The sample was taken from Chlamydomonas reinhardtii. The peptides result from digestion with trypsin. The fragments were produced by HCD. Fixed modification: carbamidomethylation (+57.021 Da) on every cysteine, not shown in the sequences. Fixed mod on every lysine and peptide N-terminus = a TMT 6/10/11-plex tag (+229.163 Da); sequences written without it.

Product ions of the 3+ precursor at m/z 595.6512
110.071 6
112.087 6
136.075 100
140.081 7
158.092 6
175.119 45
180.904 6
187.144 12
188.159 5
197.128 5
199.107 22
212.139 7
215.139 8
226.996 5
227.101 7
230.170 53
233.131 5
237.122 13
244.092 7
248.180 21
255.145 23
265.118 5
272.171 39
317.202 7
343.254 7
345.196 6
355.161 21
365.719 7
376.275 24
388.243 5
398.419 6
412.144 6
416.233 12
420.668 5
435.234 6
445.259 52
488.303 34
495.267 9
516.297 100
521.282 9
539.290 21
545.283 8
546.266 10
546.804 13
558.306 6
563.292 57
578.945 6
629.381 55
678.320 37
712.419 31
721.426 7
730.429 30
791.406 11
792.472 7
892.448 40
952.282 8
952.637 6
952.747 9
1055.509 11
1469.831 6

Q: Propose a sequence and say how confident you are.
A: SQALTYTLDQYPR [0.99]

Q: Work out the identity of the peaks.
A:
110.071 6 unassigned
112.087 6 immonium R-NH3
136.075 100 immonium Y
140.081 7 unassigned
158.092 6 y1-NH3
175.119 45 y1
180.904 6 unassigned
187.144 12 int(LT-CO)
188.159 5 unassigned
197.128 5 int(LT-H2O)
199.107 22 unassigned
212.139 7 unassigned
215.139 8 int(LT)
226.996 5 unassigned
227.101 7 unassigned
230.170 53 whole tag
233.131 5 unassigned
237.122 13 int(TY-CO)
244.092 7 int(DQ)
248.180 21 unassigned
255.145 23 y2-NH3
265.118 5 int(TY)
272.171 39 y2
317.202 7 b1
343.254 7 unassigned
345.196 6 unassigned
355.161 21 unassigned
365.719 7 unassigned
376.275 24 unassigned
388.243 5 unassigned
398.419 6 unassigned
412.144 6 unassigned
416.233 12 unassigned
420.668 5 unassigned
435.234 6 y3
445.259 52 b2
488.303 34 a3
495.267 9 unassigned
516.297 100 b3
521.282 9 unassigned
539.290 21 unassigned
545.283 8 y4-H2O
546.266 10 y4-NH3
546.804 13 unassigned
558.306 6 unassigned
563.292 57 y4
578.945 6 unassigned
629.381 55 b4
678.320 37 y5
712.419 31 b5-H2O
721.426 7 unassigned
730.429 30 b5
791.406 11 y6
792.472 7 unassigned
892.448 40 y7
952.282 8 unassigned
952.637 6 unassigned
952.747 9 unassigned
1055.509 11 y8
1469.831 6 unassigned

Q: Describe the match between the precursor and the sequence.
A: Error +0.6 ppm vs. calculated m/z 595.6509.